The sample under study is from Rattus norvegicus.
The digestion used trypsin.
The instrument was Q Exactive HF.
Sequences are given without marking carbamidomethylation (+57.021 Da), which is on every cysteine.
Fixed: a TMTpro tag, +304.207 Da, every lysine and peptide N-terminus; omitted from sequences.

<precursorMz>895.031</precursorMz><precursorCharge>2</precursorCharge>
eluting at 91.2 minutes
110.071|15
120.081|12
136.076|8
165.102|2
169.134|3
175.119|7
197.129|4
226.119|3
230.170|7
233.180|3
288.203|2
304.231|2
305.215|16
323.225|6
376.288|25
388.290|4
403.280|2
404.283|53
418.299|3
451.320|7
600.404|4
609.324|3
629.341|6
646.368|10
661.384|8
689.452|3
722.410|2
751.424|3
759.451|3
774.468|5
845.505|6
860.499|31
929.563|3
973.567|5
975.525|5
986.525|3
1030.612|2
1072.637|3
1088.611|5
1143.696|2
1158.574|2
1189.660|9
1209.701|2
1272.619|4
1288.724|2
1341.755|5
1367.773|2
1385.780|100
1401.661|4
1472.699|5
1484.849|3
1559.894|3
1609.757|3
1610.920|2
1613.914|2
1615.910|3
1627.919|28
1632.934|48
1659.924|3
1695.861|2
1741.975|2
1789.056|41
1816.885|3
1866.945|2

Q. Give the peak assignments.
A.
y1 +R: 175.119
y5: 646.368
y6 +I: 759.451
y7 +T: 860.499
y8 +D: 975.525
y9 +L: 1088.611
y10 +T: 1189.660
y11 +V: 1288.724
y12 +P: 1385.780
b1 +V: 404.283
b3 +PV: 600.404
b6 +TLD: 929.563
b7 +T: 1030.612
b8 +I: 1143.696
y5-NH3: 629.341
y12-H2O: 1367.773
a1: 376.288
precursor: 1789.056
int. PV-CO: 169.134
int. PV: 197.129
immonium F: 120.081
cleaved tag: 305.215

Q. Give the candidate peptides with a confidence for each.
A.
#1 VPVTLDTIPVFQR - secure

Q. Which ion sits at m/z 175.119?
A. m/z 175.119 represents y1, namely the last residue (R), charge 1+.

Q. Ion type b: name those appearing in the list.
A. b1, b3, b6, b7 and b8.

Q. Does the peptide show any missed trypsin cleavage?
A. No.